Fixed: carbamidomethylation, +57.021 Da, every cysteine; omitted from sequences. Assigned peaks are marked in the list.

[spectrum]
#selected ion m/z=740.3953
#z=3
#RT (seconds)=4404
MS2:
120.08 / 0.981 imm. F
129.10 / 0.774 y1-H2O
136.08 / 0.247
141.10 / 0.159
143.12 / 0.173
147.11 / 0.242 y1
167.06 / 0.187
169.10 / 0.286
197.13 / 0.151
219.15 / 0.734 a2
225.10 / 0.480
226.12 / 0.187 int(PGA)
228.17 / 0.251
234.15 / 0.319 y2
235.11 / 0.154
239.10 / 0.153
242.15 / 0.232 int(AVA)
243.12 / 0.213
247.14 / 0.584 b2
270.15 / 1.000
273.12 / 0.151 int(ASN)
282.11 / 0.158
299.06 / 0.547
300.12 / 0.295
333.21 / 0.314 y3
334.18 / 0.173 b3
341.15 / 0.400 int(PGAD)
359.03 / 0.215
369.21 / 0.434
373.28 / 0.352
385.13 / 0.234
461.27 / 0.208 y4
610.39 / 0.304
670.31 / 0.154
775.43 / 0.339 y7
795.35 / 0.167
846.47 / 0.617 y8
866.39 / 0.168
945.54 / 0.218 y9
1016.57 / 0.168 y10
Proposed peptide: VFSPGADLSELSAVASNLQVSK
Conf.: 0.90
Mods: none
Formula: C97H159N25O34
Calculated monoisotopic mass: 2218.1481 Da
Share of listed intensity explained: 51%
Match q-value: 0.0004
From protein: Serpin family A member 10 (SERPINA10, A0A5F5Q4D2)
Precursor neutral mass: 2218.164 Da

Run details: The sample under study is from Equus caballus. Experimental condition: material: synovial fluid; digestion: Lys-C then trypsin. Proteolytic enzyme: trypsin. The mass spectrometer was Q Exactive.